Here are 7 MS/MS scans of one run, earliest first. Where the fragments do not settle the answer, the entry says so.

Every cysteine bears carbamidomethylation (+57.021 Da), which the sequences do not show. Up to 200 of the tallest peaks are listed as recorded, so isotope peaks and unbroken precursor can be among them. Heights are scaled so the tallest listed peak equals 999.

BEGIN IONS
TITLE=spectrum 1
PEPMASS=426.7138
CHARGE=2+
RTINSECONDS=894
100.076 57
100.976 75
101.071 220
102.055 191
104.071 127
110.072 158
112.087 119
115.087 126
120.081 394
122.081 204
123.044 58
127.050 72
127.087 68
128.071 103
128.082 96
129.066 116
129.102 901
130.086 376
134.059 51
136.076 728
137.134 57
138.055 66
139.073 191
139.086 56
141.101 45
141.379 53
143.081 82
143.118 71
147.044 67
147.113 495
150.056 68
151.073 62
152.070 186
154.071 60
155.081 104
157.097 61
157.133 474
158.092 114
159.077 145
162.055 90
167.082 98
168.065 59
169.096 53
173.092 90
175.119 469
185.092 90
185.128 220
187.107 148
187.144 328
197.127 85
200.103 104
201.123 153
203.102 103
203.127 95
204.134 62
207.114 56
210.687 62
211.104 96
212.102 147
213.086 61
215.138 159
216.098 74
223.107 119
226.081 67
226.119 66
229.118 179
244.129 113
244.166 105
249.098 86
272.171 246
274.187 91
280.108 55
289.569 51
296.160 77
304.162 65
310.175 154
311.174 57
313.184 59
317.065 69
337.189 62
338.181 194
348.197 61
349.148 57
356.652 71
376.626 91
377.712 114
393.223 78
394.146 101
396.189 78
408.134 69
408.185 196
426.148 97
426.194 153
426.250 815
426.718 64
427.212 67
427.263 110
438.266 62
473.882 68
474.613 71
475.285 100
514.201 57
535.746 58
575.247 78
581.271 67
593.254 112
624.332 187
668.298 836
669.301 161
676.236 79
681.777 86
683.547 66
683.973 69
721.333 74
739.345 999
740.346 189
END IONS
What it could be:
1. IASNEYR: likely
Fragment ions:
ion	m/z
y1	175.119
y2	338.181
y4	581.271
y5	668.298
y6	739.345
b2	185.128
y1-NH3	158.092
y6-H2O	721.333
a2	157.133
a3	244.166
imm. E	102.055
imm. R-NH3	112.087
imm. Y	136.076
y5 isotope	669.301
y6 isotope	740.346

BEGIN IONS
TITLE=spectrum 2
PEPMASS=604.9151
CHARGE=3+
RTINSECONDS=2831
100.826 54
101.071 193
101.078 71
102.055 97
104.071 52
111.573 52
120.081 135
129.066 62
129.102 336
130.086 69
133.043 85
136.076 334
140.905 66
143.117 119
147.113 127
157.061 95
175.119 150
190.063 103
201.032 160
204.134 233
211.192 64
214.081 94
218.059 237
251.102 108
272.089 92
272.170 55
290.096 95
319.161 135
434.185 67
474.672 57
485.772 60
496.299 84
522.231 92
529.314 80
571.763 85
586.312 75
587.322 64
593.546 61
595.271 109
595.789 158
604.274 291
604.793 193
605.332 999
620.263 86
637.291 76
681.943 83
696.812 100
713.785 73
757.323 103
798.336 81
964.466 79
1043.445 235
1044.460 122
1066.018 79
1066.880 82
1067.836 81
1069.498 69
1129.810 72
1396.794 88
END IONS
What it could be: no reliable match

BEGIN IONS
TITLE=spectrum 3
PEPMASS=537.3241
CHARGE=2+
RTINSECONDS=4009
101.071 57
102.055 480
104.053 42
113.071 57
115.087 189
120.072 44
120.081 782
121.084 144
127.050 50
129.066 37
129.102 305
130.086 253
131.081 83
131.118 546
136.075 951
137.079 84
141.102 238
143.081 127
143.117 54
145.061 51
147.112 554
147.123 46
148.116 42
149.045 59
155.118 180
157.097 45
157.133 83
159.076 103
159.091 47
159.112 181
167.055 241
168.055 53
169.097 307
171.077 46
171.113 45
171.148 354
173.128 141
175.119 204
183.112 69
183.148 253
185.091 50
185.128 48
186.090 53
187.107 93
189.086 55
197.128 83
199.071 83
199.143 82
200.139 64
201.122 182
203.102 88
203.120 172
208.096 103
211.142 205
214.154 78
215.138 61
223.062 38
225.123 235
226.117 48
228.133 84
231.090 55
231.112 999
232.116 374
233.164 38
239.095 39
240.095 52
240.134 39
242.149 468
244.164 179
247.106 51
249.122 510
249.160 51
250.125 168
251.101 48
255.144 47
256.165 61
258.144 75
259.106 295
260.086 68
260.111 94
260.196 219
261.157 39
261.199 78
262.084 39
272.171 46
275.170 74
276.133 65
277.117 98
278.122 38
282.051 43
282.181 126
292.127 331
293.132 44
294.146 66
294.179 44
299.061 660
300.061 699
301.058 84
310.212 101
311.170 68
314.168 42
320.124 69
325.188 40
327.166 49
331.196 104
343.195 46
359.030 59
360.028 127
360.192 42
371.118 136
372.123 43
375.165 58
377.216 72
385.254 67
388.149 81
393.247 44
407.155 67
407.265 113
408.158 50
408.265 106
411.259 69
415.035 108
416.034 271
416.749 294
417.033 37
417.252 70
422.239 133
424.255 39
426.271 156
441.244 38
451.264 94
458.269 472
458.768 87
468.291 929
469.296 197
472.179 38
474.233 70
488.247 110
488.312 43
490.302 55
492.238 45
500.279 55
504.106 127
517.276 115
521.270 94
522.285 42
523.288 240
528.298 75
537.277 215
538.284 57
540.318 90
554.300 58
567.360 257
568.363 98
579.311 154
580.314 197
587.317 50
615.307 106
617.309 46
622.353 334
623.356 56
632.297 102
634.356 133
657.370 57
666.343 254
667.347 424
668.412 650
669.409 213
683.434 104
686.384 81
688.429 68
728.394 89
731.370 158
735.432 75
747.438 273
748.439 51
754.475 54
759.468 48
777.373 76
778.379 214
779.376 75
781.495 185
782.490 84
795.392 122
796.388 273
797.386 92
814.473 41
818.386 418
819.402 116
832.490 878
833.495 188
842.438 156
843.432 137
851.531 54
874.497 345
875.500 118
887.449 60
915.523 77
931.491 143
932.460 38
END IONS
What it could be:
1. LQPIVTFQK: probable
Fragment ions:
ion	m/z
y1	147.112
y2	275.170
y3	422.239
y4	523.288
y5	622.353
y6	735.432
y7	832.490
y7++	416.749
b2	242.149
y1-H2O	129.102
y1-NH3	130.086
y2-NH3	258.144
y7-H2O	814.473
b2-NH3	225.123
a2	214.154
imm. Q	101.071
imm. F	120.081
imm. F isotope	121.084
y1 isotope	148.116
y7++ isotope	417.252
y5 isotope	623.356
y7 isotope	833.495
Probably mixed in: AAISVDWSPK, charge 2, m/z 537.28; its peaks: b2 143.081, y2 244.164, b3 256.165, y3 331.196, b4 343.195, y4 517.276, y5 632.297, y6 731.370, y8 931.491

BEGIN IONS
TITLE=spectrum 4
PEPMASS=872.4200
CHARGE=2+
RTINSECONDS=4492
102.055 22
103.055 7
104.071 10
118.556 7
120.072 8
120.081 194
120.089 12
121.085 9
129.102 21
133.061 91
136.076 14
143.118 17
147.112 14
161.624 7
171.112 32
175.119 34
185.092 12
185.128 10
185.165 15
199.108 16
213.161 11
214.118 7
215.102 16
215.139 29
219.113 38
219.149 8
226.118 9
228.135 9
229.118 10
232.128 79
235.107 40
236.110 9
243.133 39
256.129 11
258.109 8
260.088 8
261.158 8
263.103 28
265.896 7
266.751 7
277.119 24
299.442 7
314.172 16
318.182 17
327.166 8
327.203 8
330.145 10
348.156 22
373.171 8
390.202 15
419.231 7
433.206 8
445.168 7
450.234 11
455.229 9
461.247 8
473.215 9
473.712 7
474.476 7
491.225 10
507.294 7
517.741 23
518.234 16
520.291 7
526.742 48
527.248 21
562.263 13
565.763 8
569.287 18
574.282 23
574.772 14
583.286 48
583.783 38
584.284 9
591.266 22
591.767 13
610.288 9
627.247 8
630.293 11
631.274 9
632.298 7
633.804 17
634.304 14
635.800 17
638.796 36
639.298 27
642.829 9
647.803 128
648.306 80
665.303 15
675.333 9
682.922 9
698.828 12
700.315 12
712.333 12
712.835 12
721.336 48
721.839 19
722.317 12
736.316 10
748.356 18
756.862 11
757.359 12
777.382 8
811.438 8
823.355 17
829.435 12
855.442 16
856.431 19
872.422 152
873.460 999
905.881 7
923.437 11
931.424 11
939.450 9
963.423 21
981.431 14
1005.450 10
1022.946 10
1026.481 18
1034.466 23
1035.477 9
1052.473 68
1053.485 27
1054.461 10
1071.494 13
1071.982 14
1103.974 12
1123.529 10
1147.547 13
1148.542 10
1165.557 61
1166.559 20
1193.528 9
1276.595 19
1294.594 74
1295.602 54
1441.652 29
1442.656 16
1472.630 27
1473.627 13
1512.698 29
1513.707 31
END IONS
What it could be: unidentified

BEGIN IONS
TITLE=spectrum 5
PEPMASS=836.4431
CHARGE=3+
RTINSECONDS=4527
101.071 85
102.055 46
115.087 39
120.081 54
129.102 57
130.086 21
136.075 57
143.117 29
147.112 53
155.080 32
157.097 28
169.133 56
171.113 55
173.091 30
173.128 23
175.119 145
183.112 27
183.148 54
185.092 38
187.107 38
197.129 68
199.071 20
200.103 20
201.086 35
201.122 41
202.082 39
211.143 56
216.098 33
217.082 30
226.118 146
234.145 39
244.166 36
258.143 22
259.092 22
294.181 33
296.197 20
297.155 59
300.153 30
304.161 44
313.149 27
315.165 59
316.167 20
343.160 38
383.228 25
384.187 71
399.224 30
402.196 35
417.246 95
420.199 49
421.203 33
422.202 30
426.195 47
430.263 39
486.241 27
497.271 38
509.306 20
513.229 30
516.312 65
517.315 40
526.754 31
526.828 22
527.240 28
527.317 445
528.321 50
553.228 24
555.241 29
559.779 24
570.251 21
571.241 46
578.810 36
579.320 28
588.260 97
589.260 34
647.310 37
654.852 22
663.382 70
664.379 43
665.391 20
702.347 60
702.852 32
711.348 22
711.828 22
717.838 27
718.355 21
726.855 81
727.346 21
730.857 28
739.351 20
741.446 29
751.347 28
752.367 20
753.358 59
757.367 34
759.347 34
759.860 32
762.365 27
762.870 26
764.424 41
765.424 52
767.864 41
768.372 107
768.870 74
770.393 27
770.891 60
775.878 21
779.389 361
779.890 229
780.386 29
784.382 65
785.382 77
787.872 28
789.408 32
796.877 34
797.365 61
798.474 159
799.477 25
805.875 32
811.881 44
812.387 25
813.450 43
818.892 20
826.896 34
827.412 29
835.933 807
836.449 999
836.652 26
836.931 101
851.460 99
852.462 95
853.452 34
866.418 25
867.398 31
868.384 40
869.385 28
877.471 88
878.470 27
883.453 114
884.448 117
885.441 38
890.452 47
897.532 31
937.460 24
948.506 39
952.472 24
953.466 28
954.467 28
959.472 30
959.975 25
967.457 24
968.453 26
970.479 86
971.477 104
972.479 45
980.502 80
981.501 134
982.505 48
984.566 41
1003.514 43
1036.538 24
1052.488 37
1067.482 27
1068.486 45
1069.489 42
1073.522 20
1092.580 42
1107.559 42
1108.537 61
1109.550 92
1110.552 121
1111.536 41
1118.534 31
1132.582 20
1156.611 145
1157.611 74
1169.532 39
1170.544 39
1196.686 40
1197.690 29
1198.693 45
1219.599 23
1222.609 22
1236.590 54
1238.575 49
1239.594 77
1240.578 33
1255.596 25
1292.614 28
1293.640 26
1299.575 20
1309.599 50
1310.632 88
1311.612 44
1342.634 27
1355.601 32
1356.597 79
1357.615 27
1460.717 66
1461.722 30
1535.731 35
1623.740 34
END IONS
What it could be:
1. GLEPPRVEASAEDTASVGTIPPVSK: probable
Fragment ions:
ion	m/z
y1	147.112
y2	234.145
y4	430.263
y5	527.317
y7	741.446
y8	798.474
y9	897.532
y10	984.566
b2	171.113
b3	300.153
b10	1036.538
b11	1107.559
b14++	726.855
b15++	762.365
b16++	805.875
y1-H2O	129.102
y1-NH3	130.086
y5-H2O	509.306
y16-H2O++	770.891
b12-NH3	1219.599
b14-H2O++	717.838
b15-H2O++	753.358
b16-H2O++	796.877
b16-NH3++	797.365
a2	143.117
imm. E	102.055
y5 isotope	528.321
b15++ isotope	762.870
y8 isotope	799.477

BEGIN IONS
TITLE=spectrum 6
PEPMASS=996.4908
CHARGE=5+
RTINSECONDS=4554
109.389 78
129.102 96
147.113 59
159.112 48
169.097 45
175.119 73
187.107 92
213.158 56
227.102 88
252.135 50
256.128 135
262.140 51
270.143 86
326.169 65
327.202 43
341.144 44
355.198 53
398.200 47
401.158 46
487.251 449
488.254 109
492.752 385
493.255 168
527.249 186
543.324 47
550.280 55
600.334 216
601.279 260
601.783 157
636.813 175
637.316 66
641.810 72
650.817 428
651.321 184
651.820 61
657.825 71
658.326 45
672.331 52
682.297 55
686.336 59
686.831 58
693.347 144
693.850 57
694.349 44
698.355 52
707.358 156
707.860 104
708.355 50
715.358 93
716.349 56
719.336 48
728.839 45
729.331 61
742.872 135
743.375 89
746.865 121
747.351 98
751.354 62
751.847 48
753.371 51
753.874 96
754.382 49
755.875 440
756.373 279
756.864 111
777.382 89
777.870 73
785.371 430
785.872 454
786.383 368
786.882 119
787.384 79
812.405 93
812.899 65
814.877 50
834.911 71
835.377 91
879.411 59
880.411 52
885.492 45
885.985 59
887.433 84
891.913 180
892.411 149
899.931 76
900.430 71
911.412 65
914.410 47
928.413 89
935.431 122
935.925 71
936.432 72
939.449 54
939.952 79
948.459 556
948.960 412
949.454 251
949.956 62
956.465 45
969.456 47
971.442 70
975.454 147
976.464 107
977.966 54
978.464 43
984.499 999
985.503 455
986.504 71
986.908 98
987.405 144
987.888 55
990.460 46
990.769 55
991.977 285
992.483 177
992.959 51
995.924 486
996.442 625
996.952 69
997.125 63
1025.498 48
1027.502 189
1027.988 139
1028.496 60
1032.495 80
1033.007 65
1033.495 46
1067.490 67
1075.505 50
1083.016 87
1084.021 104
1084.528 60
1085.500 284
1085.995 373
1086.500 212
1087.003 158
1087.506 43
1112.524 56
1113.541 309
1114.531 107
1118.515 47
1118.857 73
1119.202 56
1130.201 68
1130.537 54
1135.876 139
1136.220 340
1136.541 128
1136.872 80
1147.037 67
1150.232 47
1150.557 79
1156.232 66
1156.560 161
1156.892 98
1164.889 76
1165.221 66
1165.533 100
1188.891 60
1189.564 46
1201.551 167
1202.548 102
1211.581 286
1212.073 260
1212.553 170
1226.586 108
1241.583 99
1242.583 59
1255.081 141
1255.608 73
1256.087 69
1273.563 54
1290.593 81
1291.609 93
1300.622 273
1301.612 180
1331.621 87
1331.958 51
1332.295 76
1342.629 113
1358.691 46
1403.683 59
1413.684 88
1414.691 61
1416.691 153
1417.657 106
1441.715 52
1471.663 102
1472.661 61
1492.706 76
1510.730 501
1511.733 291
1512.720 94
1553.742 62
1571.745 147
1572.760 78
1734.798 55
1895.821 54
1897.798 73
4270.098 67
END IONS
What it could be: no confident match

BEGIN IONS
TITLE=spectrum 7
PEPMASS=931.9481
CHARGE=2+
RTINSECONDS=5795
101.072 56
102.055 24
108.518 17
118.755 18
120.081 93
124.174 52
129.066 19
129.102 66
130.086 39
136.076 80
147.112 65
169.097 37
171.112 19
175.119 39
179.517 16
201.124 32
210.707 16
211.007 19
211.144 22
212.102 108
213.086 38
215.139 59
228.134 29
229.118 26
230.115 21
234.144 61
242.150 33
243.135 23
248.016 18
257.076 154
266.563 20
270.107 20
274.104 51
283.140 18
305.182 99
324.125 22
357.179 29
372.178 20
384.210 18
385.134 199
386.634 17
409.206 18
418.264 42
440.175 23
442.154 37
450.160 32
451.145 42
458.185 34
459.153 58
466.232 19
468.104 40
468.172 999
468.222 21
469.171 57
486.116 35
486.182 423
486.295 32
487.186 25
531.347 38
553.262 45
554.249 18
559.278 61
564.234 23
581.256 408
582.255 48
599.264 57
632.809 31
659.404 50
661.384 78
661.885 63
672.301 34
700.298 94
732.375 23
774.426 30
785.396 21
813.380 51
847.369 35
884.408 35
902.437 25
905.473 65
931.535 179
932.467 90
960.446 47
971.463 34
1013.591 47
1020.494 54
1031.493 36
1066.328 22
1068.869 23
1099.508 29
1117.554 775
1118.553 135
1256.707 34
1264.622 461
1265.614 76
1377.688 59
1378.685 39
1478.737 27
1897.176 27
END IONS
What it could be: unidentified

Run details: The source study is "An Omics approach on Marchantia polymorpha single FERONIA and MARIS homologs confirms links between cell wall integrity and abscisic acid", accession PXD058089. Sample from Marchantia polymorpha. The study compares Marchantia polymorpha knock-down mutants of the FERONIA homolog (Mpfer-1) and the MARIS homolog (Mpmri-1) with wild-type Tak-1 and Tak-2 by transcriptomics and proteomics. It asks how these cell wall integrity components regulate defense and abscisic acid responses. Recorded for this sample: run type: fraction series; material: thallus with rhizoids; pooled conditions: Tak-1, Tak-2, Mpfer-1, Mpmri-1; extract: strong cation exchange fractionation; fraction: SCX fraction 6. Digested with trypsin. Mass spectrometer Q Exactive Plus, fragmentation HCD.